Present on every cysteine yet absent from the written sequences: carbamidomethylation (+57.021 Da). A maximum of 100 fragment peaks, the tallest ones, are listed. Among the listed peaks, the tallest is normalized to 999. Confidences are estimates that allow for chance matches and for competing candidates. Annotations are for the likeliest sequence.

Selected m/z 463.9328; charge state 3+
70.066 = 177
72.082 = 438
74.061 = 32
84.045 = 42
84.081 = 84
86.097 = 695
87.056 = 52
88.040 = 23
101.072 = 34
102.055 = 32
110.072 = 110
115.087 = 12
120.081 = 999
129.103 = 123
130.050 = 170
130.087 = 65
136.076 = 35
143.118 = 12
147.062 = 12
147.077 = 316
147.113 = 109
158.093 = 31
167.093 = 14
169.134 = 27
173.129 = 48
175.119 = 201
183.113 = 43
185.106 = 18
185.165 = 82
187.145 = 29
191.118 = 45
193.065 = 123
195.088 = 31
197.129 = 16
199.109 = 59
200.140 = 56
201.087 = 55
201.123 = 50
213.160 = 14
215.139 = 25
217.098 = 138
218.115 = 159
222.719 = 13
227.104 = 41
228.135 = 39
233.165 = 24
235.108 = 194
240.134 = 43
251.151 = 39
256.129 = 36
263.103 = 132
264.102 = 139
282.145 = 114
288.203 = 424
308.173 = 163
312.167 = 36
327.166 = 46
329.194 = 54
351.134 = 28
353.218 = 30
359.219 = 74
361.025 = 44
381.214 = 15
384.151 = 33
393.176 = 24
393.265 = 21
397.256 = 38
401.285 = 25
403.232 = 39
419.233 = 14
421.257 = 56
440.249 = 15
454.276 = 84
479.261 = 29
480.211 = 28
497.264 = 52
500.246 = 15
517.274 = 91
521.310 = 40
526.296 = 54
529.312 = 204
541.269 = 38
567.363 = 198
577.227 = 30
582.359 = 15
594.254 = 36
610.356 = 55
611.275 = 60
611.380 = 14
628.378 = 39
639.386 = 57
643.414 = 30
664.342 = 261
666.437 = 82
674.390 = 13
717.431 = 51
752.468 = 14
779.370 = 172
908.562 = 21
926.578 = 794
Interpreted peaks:
147.113,y1
74.061,y1++
397.256,y3
454.276,y4
567.363,y5
666.437,y6
384.151,b4
611.275,b6
129.103,y1-H2O
130.087,y1-NH3
480.211,b5-NH3
594.254,b6-NH3
87.056,a1
308.173,int(LGH)
421.257,int(LGHL)
70.066,P immonium
72.082,V immonium
84.081,K-NH3 immonium
86.097,L/I immonium
88.040,D immonium
110.072,H immonium
Rank 1: NPGDINIVLGHLK (high, 99%)
PTMs: none; Elemental formula: C62H104N18O18; Monoisotopic mass: 1388.7776 Da; Share of listed intensity explained: 29%; Backbone bonds with an ion: 7 of 12; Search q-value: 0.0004; Protein's organism: Sordaria macrospora; Residues whose order the peaks leave open: N1-D4, I5-N6, H11-L12

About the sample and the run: The sample is from Sordaria macrospora. The sample: material: mycelium; medium: Sordaria Westergaard's medium with 50 nM biotin and 40 mg/L arginine; time: 4 days growth; treatment: biotin boost 10 µM, 30 min; extract: biotin affinity purification (Strep-Tactin). The proteins had been digested by trypsin. Source instrument: Q Exactive HF. Fragment m/z values are singly charged equivalents where a charge could be assigned, and as recorded otherwise.